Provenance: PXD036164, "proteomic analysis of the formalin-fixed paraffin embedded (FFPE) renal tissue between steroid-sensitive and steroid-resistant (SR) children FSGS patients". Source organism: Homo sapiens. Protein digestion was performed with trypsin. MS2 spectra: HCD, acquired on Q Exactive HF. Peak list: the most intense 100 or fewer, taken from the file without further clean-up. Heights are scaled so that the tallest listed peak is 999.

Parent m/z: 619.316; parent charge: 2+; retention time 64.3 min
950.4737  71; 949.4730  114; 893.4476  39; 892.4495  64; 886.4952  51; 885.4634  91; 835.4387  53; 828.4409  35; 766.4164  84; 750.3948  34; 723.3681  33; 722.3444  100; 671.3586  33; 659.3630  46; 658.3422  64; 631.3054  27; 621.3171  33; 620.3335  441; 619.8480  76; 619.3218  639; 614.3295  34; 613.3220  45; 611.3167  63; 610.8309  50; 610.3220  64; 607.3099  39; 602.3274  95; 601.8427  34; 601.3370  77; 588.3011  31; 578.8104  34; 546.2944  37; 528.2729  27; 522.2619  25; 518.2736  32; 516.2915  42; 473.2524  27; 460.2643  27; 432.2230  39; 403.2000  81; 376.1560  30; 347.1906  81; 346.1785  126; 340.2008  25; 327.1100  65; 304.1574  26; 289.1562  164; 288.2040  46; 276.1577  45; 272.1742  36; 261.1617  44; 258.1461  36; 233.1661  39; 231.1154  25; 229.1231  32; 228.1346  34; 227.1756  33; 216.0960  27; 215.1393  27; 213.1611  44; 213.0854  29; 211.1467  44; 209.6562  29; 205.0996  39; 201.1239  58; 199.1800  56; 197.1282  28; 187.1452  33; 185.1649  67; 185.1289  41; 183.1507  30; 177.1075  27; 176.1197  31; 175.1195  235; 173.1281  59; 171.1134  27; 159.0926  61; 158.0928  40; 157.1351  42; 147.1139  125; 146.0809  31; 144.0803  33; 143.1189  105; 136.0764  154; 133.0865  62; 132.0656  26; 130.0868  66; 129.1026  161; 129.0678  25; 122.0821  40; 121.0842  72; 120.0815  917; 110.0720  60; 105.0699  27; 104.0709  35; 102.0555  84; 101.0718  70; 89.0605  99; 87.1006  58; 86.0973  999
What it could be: {"[+27.9949]-IFGGLDM[+15.9949]LAEK": "good"}
Formula: C55H88N12O18S | Monoisotopic mass: 1236.6060 Da | Bond coverage: 8 of 10 | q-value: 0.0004 | Protein: Acidic leucine-rich nuclear phosphoprotein 32 family member B (ANP32B, Q92688) | Residues: 76-86 | Measured neutral mass: 1236.617 Da
Identified fragments: 86.0973 imm. L/I; 120.0815 imm. F; 289.1562 b2; 129.1026 y1-H2O; 346.1785 b3; 147.1139 y1; 949.4730 y9; 143.1189 internal-GL-CO; 722.3444 y6; 102.0555 imm. E; 403.2000 b4; 347.1906 y3; 121.0842 imm. F isotope; 950.4737 y9 isotope; 130.0868 y1-NH3; 892.4495 y8; 658.3422 y6-CH4SO; 87.1006 imm. L/I isotope; 276.1577 y2; 261.1617 a2; 157.1351 internal-LA-CO; 185.1289 internal-LA; 893.4476 y8 isotope; 205.0996 internal-FG; 607.3099 y5; 258.1461 y2-H2O; 228.1346 internal-GGL; 376.1560 internal-LDM[+15.9949]; 171.1134 internal-GL; 304.1574 y5++